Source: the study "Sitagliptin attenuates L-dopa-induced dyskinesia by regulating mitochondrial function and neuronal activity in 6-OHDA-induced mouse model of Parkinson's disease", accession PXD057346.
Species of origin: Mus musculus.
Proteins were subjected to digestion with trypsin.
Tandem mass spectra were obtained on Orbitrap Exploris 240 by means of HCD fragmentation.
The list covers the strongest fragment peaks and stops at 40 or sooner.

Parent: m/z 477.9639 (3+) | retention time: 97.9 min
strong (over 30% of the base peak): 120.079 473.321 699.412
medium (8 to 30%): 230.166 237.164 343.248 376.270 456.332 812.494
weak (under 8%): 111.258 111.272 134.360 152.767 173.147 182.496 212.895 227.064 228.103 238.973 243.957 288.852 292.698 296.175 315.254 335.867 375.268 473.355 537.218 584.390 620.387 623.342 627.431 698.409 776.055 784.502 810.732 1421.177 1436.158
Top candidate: [+229.1629]-LLQDLFPK[+229.1629]
Estimated probability: 0.99
Next best: none in contention
PTMs: a TMT 6/10/11-plex tag on the N-terminus and a TMT 6/10/11-plex tag on K8 | Molecular formula: C63[13C]8H116N12[15N]2O16 | Precursor error: -14.2 ppm | Matched intensity: 87% | Bonds covered: 7 of 7 | Precursor neutral mass: 1430.870 Da | Order not shown by the fragments: none
Interpreted peaks:
120.08  immonium F
230.17  intact tag
237.16  y2^2
315.25  a1
343.25  b1
376.27  y1
456.33  b2
473.32  y2
584.39  b3
620.39  y3
699.41  b4
784.50  a5
812.49  b5